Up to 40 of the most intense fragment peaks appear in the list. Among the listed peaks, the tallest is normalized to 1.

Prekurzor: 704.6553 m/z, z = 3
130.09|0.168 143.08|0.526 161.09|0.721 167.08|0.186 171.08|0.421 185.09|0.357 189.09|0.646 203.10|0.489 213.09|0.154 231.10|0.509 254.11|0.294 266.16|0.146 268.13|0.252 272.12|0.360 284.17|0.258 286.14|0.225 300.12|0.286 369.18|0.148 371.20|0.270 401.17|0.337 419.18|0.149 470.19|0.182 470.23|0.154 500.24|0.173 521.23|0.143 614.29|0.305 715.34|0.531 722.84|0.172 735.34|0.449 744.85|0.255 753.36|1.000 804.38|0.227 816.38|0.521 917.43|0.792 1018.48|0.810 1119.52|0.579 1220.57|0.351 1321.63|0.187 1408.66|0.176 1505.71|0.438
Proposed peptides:
* TSTESTPSTTTTTTTNESHK (very high)
Chemical formula: C83H138N24O40
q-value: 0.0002
Fragment annotation: 130.09: y1-NH3 | 161.09: a2 | 167.08: internal PS-H2O | 171.08: b2-H2O | 185.09: internal PS | 189.09: b2 | 203.10: internal TT | 213.09: internal TE-H2O | 231.10: internal TE | 266.16: y2-H2O | 268.13: internal STP-H2O | 272.12: b3-H2O | 284.17: y2 | 286.14: internal STP | 371.20: y3 | 401.17: b4-H2O | 419.18: b4 | 500.24: y4 | 614.29: y5 | 715.34: y6 | 744.85: y14-NH3++ | 753.36: y14++ | 816.38: y7 | 917.43: y8 | 1018.48: y9 | 1119.52: y10 | 1220.57: y11 | 1321.63: y12 | 1408.66: y13 | 1505.71: y14

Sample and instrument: Organism(s): Marchantia polymorpha. Proteolysis was carried out with trypsin. Fragment spectra were generated by HCD and measured on Orbitrap Exploris 480.